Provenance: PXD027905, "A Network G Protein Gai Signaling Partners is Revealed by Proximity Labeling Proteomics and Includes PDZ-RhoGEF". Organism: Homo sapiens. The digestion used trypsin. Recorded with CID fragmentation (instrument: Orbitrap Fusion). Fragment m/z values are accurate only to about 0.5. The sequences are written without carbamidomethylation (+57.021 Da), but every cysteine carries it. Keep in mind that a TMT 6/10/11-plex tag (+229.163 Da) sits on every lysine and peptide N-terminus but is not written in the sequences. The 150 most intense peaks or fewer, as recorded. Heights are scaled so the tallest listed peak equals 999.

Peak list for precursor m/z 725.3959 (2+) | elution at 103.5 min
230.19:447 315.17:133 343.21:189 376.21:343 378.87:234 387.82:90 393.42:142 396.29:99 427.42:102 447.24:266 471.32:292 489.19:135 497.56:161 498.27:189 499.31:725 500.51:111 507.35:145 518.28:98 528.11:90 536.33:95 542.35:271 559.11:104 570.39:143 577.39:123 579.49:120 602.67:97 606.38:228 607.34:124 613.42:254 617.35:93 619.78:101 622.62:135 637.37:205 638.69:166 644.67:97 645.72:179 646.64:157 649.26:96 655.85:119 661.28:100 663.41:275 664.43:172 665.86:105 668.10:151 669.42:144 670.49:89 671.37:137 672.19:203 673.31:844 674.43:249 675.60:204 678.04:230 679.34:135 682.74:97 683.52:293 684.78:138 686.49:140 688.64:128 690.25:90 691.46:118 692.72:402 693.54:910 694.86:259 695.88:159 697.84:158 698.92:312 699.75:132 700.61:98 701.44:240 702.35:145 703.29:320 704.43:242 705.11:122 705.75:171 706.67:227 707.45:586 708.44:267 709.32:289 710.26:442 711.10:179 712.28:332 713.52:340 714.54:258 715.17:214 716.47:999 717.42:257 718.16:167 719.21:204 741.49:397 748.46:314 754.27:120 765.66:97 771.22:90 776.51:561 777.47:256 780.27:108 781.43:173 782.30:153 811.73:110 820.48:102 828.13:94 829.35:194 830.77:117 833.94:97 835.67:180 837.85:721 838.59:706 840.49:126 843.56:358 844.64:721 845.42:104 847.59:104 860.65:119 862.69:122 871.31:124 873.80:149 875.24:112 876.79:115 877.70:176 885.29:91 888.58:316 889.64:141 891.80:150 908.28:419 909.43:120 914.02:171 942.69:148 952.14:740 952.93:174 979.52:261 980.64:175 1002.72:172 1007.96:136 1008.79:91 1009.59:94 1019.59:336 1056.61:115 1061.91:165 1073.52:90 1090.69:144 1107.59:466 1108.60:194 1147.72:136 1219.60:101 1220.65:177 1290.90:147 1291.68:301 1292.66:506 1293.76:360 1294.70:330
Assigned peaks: 716.47 -> prec-H2O++ | 1107.59 -> y9 | 908.28 -> y7 | 741.49 -> b5 | 1019.59 -> b7 | 888.58 -> b6 | 471.32 -> b2 | 709.32 -> y5 | 542.35 -> b3 | 979.52 -> y8 | 613.42 -> b4 | 1108.60 -> y9 iso1 | 343.21 -> b1 | 980.64 -> y8 iso1 | 889.64 -> b6 iso1 | 1147.72 -> b8 | 909.43 -> y7 iso1
Possible identities:
- LQAAQFMQQR (confidence 0.99)
Error: +0.8 ppm | Bonds covered: 8 of 9 | Stretches of unproven order: Q9-R10